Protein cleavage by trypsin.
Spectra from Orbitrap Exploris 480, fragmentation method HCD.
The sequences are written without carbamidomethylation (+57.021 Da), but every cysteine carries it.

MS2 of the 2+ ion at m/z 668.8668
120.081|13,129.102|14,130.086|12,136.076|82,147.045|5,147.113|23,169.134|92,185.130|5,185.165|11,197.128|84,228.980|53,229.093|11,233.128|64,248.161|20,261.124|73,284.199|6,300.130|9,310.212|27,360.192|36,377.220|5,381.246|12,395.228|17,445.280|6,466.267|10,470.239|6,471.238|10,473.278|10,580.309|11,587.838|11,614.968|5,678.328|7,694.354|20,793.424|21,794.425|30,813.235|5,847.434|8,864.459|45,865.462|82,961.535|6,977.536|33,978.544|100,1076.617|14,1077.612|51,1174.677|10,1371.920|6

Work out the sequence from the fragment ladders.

A neutral mass of 1335.719 Da follows from the precursor at m/z 668.8668 with charge 2+.

Start at 19.018 (water plus a proton) and follow the y series from the C-terminus:
y1 147.113: +128.095 = K
y2 248.161: +101.048 = T
y3 395.228: +147.067 = F
y4 466.267: +71.039 = A
y5 580.309: +114.042 = N
y6 694.354: +114.045 = N
y7 793.424: +99.070 = V
y8 864.459: +71.035 = A
y9 977.536: +113.077 = L/I
y10 1076.617: +99.081 = V
Step from the last y ion to MH+: 260.11 = a gap consistent with L/I + M(+15.99), or P + Y

b ladder, read from the N-terminal end, beginning with a proton (1.007):
b2 261.124: +260.117 = a gap consistent with L/I + M(+15.99), or P + Y
b3 360.192: +99.068 = V
b4 473.278: +113.086 = L/I

That gives [gap 260.117]VLAVNNAFTK; these steps do not settle the rest. L is written for L/I.

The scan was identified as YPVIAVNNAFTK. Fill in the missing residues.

The gap of 260.117 is YP, calculated 260.116.
Calculated mass 1335.719 Da; observed 1335.719 Da.

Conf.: confident, 99%
Fragment assignments: 120.081 = imm(F), 129.102 = y1-H2O, 130.086 = y1-NH3, 136.076 = imm(Y), 147.113 = y1, 169.134 = internal PV-CO, 185.130 = internal IA, 197.128 = internal PV, 229.093 = internal NN, 233.128 = a2, 248.161 = y2, 261.124 = b2, 284.199 = internal VIA, 300.130 = internal NNA, 310.212 = internal PVI, 360.192 = b3, 377.220 = y3-H2O, 395.228 = y3, 445.280 = a4, 466.267 = y4, 473.278 = b4, 580.309 = y5, 694.354 = y6, 793.424 = y7, 847.434 = y8-NH3, 864.459 = y8, 977.536 = y9, 1076.617 = y10